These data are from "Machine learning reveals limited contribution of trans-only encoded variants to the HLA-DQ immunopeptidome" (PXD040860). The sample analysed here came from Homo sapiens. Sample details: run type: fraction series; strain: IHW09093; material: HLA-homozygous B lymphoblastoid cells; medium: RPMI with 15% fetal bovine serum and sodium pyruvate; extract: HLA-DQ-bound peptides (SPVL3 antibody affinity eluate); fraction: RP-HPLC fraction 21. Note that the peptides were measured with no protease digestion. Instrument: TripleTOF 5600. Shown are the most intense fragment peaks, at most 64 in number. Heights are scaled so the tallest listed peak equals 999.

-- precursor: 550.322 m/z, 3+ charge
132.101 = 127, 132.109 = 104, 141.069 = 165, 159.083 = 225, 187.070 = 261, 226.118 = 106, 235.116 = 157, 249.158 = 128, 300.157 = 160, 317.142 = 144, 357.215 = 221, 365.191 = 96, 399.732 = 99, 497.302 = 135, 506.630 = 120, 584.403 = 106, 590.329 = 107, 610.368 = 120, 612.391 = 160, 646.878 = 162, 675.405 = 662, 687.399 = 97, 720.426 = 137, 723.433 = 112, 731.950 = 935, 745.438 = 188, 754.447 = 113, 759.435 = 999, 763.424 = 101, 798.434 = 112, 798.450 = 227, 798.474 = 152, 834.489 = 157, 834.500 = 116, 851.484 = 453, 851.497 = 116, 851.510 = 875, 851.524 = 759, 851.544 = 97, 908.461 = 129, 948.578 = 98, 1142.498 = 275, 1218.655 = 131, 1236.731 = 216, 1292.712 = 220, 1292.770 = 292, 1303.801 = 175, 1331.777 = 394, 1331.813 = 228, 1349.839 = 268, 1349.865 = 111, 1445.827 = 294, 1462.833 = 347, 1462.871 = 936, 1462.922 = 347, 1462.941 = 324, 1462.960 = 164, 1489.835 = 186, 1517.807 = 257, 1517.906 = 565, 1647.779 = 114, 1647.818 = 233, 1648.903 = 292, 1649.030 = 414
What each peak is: {"y1": 132.101, "y3": 357.215, "y6": 754.447, "y7": 851.510, "y10": 1236.731, "y11": 1349.839, "y11²⁺": 675.405, "y12": 1462.871, "y12²⁺": 731.950, "b2": 187.070, "b3": 300.157, "b7": 798.450, "b7²⁺": 399.732, "b10²⁺": 590.329, "b11": 1292.770, "b11²⁺": 646.878, "b13": 1517.807, "b13²⁺": 759.435, "y7-NH3": 834.489, "y10-NH3²⁺": 610.368, "y11-H2O": 1331.777, "y12-NH3": 1445.827, "y12-NH3²⁺": 723.433, "internal QP": 226.118, "internal PQRLPQ": 720.426}
Shortlist:
  GELIRTQPQRLPQL (secure, 99%)
Elemental formula: C72H125N23O21
Share of listed intensity explained: 50%
Measured neutral mass: 1647.944 Da
Order not fixed by the main ion series: G1-E2, R5-Q7, Q9-R10, P12-Q13